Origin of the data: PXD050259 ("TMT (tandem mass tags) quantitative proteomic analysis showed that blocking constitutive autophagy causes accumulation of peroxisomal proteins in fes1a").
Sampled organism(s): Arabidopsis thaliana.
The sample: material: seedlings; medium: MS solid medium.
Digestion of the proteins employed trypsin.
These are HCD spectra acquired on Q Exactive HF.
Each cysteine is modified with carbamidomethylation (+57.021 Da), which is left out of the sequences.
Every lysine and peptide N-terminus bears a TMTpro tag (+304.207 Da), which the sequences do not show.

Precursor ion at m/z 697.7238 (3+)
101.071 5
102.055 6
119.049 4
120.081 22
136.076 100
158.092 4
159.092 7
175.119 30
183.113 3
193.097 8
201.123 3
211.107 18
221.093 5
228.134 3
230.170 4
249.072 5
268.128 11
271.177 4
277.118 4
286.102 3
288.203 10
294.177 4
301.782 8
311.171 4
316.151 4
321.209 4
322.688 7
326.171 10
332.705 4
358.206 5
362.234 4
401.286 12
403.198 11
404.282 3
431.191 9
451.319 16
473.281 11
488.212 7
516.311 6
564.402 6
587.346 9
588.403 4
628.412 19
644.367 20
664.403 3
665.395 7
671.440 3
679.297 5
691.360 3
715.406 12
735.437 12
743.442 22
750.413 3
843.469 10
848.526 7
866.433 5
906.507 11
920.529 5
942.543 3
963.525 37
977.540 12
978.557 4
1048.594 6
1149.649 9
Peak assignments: y1 175.119 | y2 288.203 | y3 401.286 | y6 750.413 | y8 920.529 | y9 977.540 | y10 1048.594 | b1 362.234 | b3 516.311 | b4 587.346 | b5 644.367 | b6 715.406 | b7 843.469 | b8 942.543 | y1-NH3 158.092 | y2-NH3 271.177 | int(GGI) 228.134 | int(SDI) 316.151 | Q immonium 101.071 | F immonium 120.081
Sequence: GPGAGAQVTAGGIFSDILR [0.99]
PTMs: only the fixed ones
Chemical formula: C86[13C]7H152N24[15N]2O28
Mass error: +2.4 ppm
Matched intensity: 29%
Backbone bonds with an ion: 14 of 18
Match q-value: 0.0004